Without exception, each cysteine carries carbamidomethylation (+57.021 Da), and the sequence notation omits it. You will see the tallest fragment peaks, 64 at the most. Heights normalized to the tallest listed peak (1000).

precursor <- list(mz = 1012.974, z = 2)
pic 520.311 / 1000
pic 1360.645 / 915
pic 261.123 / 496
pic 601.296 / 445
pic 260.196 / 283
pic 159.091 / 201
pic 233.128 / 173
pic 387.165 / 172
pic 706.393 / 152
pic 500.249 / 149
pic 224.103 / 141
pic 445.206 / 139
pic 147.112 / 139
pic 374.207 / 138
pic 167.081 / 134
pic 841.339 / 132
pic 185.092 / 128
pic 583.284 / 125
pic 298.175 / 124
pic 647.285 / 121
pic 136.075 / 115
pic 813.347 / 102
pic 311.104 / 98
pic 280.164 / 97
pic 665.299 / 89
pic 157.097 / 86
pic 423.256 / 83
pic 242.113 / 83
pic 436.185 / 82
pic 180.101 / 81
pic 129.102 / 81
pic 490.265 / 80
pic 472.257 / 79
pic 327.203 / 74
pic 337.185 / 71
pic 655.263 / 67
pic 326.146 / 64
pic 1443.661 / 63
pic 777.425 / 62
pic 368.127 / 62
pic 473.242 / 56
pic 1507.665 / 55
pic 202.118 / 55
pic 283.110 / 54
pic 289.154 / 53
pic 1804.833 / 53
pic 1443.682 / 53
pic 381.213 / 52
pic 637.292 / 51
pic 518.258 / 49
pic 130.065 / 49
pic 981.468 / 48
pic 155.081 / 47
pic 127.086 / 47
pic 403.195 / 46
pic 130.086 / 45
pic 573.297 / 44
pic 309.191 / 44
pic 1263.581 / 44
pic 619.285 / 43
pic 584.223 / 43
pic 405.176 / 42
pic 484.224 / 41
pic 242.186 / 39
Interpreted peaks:
  147.112 y1 +K
  260.196 y2 +I
  423.256 y3 +Y
  520.311 y4 +P
  706.393 y5 +W
  777.425 y6 +A
  1263.581 y11
  1360.645 y12 +P
  1507.665 y13 +M(ox)
  1804.833 y16 +PSL
  405.176 b4
  518.258 b5 +L
  665.299 b6 +M(ox)
  129.102 y1-H2O
  130.086 y1-NH3
  242.186 y2-H2O
  1443.682 y13-CH4SO
  387.165 b4-H2O
  500.249 b5-H2O
  601.296 b6-CH4SO
  647.285 b6-H2O
  490.265 a5
  127.086 int(GP-CO)
  155.081 int(GP)
  157.097 int(PS-CO)
  167.081 int(PS-H2O)
  185.092 int(PS)
  224.103 int(GPS-H2O)
  242.113 int(GPS)
  261.123 int(LM(ox))
  280.164 int(PSL-H2O)
  298.175 int(PSL)
  326.146 int(PGGN)
  374.207 int(PYI)
  445.206 int(PSLM(ox))
  136.075 imm. Y
  159.091 imm. W
Call: YGPSLM(ox)PGGNEEAWPYIK
P(correct): 0.99
Alternative assignments: n/a
Calculated monoisotopic mass: 2023.9350 Da
Bond coverage: 11 of 17
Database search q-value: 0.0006
From protein: 6-phosphogluconate dehydrogenase, decarboxylating (DASC09_037920, A0AAV5QPG0)

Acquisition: Derived from Saccharomycopsis capsularis. Experimental condition: strain: CBS7262; material: cells; treatment: sporulation conditions; medium: YM agar; time: 24 days at 25°C. The protease here was trypsin. Acquired on Q Exactive. Where isotope peaks gave a fragment's charge, it was converted to its singly charged m/z.